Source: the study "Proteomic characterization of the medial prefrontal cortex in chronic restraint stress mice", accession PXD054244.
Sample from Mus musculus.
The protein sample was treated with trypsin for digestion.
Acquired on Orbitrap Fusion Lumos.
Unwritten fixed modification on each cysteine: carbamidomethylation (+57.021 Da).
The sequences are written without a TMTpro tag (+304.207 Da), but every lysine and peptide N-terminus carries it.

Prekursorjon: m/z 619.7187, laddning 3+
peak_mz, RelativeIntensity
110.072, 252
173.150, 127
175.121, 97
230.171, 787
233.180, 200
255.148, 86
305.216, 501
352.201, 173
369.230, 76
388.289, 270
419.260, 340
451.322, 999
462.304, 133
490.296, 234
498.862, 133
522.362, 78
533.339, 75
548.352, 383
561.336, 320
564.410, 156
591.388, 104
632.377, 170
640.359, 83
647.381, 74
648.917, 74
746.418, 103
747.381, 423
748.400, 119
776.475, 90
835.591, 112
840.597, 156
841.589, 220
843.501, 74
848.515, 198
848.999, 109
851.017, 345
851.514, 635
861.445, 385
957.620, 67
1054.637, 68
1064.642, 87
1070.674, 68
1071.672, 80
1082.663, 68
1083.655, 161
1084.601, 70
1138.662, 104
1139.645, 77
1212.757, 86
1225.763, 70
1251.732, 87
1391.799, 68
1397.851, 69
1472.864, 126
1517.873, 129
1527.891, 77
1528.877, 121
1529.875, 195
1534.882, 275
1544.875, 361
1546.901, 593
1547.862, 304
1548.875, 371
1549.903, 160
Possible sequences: {"NAAANDKLK": "99%"}
Molecular formula: C63[13C]21H144N16[15N]6O23; Calculated monoisotopic mass: 1856.1301 Da; Precursor mass error: +2.2 ppm; Explained intensity: 29%; Bond coverage: 8 of 8; Source protein: Cytoplasmic dynein 1 heavy chain 1 (Dync1h1, Q9JHU4); Taxon: Mus musculus; Stretches of unproven order: none
Fragment ions:
m/z 451.322: y1
m/z 564.410: y2
m/z 498.862: y3(2+)
m/z 648.917: y6(2+)
m/z 419.260: b1
m/z 490.296: b2
m/z 561.336: b3
m/z 632.377: b4
m/z 746.418: b5
m/z 861.445: b6
m/z 647.381: b7(2+)
m/z 462.304: a2
m/z 533.339: a3
m/z 305.216: cleaved tag